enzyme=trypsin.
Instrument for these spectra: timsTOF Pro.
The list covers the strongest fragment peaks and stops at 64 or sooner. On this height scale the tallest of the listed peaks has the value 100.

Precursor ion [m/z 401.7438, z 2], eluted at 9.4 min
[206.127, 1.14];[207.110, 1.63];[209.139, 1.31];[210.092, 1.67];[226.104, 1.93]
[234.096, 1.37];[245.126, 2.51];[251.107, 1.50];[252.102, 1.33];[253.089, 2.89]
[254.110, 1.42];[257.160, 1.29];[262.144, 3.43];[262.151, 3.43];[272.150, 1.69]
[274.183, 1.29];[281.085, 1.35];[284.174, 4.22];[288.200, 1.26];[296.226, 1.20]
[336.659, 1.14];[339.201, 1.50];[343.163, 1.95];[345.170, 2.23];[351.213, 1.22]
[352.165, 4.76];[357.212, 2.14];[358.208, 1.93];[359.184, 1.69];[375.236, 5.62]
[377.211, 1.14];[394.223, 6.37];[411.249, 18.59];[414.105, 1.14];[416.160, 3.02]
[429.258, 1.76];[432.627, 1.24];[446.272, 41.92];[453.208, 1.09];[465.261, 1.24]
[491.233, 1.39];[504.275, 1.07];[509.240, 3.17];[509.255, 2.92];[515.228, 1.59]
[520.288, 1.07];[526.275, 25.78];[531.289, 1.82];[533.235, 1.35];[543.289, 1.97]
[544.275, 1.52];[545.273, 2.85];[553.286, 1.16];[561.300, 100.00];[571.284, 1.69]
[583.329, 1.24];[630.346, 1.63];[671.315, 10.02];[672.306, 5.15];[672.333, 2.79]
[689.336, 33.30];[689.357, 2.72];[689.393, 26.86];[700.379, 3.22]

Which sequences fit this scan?
LKDAISR
Posterior probability: 99%
Not ruled out: none

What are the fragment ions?
mz,ion
245.13,y2-NH3
262.15,y2
272.15,y5-H2O^2
339.20,b3-H2O
357.21,b3
358.21,y3-NH3
375.24,y3
446.27,y4
543.29,y5-H2O
544.28,y5-NH3
561.30,y5
689.39,y6

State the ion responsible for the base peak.
m/z: 561.300 | Ion: y5 | Description: the last 5 residues (DAISR), charge 1+